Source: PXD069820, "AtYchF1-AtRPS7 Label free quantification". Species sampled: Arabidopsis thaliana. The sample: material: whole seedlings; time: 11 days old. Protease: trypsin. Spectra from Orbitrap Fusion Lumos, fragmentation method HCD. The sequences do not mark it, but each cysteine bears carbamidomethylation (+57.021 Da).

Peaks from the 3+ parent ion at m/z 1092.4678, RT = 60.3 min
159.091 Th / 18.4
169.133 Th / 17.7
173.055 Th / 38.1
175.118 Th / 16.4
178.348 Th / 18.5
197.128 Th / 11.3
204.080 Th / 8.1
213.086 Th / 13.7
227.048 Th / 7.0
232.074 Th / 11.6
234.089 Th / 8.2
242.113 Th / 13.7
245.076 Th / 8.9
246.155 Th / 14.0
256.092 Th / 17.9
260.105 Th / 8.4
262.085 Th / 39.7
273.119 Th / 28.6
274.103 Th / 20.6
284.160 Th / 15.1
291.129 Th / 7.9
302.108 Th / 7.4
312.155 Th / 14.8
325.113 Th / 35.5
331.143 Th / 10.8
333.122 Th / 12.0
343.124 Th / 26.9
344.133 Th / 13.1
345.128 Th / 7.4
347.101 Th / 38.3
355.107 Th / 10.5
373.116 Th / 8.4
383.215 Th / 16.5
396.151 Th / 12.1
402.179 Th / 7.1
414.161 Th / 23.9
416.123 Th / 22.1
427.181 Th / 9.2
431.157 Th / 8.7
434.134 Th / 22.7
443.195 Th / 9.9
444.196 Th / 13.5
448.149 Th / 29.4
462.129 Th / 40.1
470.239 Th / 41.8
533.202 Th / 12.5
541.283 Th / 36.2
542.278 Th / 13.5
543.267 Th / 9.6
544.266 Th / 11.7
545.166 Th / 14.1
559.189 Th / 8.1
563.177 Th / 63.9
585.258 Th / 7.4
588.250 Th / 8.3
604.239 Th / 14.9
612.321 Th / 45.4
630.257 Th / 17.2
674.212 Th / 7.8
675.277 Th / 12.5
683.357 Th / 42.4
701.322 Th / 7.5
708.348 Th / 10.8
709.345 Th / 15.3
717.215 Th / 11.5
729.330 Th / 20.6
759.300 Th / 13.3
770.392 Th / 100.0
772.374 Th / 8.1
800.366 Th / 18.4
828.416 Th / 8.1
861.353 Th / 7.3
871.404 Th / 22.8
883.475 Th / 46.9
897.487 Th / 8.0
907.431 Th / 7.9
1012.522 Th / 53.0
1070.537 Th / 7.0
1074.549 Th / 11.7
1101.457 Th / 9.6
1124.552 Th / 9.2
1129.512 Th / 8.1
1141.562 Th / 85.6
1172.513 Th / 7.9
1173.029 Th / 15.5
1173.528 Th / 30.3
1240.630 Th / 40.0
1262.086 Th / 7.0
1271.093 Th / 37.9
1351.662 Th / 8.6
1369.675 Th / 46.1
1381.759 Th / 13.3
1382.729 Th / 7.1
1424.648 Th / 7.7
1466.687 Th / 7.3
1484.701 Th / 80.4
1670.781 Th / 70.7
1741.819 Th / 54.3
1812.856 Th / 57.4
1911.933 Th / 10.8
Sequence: [+43.0058]-ETCADDPVSGECVAAWDEVEELSAAASHAR (prob. 85%)
Modifications: carbamylation on the N-terminus
Monoisotopic mass: 3274.3779 Da
Intensity explained: 68%
Cleavages seen: 23 of 29
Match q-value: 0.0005
Neutral mass: 3274.382 Da
Stretches of unproven order: A4-D6, P7-V8, G10-C12, A26-S27
Labelled peaks: y1 at 175.118 | y2 at 246.155 | y3 at 383.215 | y5 at 541.283 | y6 at 612.321 | y7 at 683.357 | y8 at 770.392 | y9 at 883.475 | y10 at 1012.522 | y11 at 1141.562 | y12 at 1240.630 | y13 at 1369.675 | y14 at 1484.701 | y15 at 1670.781 | y16 at 1741.819 | y16++ at 871.404 | y17 at 1812.856 | y18 at 1911.933 | y21++ at 1129.512 | y22++ at 1173.029 | y24++ at 1271.093 | b1 at 173.055 | b2 at 274.103 | b3 at 434.134 | y13-H2O at 1351.662 | y14-H2O at 1466.687 | y24-H2O++ at 1262.086 | b2-H2O at 256.092 | b3-H2O at 416.123 | b6-H2O at 717.215 | int(PV-CO) at 169.133 | int(PV) at 197.128 | int(CA-CO) at 204.080 | int(DP) at 213.086 | int(CA) at 232.074 | int(TC-CO) at 234.089 | int(DE) at 245.076 | int(CV) at 260.105 | int(TC) at 262.085 | int(PVS) at 284.160 | int(DPV) at 312.155 | int(CVA) at 331.143 | int(TCA) at 333.122 | int(CAD) at 347.101 | int(CVAA) at 402.179 | int(DDPV) at 427.181 | int(WDE) at 431.157 | int(TCAD) at 448.149 | int(CADD) at 462.129 | int(PVSGEC) at 630.257 | imm W at 159.091 | y22++ iso1 at 1173.528